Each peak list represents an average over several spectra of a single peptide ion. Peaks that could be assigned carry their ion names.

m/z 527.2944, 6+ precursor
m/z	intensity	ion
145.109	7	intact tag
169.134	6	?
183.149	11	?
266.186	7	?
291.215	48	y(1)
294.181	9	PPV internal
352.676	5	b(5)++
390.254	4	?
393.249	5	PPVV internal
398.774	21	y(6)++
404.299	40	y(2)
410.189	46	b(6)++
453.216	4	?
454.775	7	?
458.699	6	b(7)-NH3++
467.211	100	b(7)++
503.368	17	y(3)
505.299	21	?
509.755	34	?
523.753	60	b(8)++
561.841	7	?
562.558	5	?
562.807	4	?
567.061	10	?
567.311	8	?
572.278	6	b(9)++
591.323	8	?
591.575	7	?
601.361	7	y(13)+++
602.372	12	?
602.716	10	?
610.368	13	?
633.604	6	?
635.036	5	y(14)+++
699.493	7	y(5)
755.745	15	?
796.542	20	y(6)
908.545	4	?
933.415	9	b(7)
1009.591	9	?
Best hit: [iTRAQ4plex]-SSNRDDNLPLTEAVRPK[iTRAQ4plex]T[Phospho]PPVVIK[iTRAQ4plex]
Certainty: 0.85
Runners-up: [iTRAQ4plex]-SSNRDDNLPLT[Phospho]EAVRPK[iTRAQ4plex]TPPVVIK[iTRAQ4plex] (0.10)
Modifications: an iTRAQ 4-plex tag on the N-terminus, an iTRAQ 4-plex tag on K17, phosphorylation on T18 and an iTRAQ 4-plex tag on K24
Molecular formula: C127[13C]9H233N37[15N]3O43P
Calculated mass: 3157.7226 Da
Share of listed intensity explained: 66%
Protein: Synapse-associated protein 1 (Syap1, Q9D5V6)

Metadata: The sample derives from Mus musculus. For these spectra the fragmentation method was HCD.